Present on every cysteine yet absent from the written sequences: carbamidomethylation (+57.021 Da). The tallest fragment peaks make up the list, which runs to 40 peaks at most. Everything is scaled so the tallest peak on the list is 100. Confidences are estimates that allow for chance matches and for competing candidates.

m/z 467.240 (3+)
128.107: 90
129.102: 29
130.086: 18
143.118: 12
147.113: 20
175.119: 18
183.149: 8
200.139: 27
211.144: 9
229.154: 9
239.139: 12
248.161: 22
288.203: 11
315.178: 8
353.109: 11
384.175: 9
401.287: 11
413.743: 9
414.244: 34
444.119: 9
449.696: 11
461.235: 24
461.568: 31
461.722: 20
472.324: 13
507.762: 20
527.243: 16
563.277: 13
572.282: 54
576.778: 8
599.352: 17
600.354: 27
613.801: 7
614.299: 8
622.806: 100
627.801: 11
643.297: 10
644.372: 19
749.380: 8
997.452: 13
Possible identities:
- [+42.0106]-LTENRHEMVTK	strong
Molecular formula: C58H98N18O20S; Matched intensity: 62%; Protein match: Condensin complex subunit capg-1 (capg-1, G5EFJ4); Observed mass: 1398.698 Da; Order taken from the database: N4-E7
Assignments: 128.107 = a(1), 129.102 = y(1)-H2O, 130.086 = y(1)-NH3, 147.113 = y(1), 229.154 = a(2), 239.139 = b(2)-H2O, 248.161 = y(2), 461.235 = parent-H2O 3+, 461.568 = parent-H2O 3+ iso1, 461.722 = b(7) 2+, 507.762 = y(8) 2+, 527.243 = b(8) 2+, 563.277 = y(9)-H2O 2+, 572.282 = y(9) 2+, 576.778 = b(9) 2+, 613.801 = y(10)-H2O 2+, 614.299 = y(10)-NH3 2+, 622.806 = y(10) 2+

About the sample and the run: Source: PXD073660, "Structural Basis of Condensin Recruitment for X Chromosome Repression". Derived from Caenorhabditis elegans. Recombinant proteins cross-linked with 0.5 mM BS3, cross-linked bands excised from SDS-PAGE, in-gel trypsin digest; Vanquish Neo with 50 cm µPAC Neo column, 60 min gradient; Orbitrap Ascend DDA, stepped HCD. Sample conditions: treatment: BS3 cross-linking; dose: 0.5 mM BS3; extract: in-gel trypsin digest of cross-linked bands. The protein sample was treated with trypsin for digestion. Instrument: Orbitrap Ascend.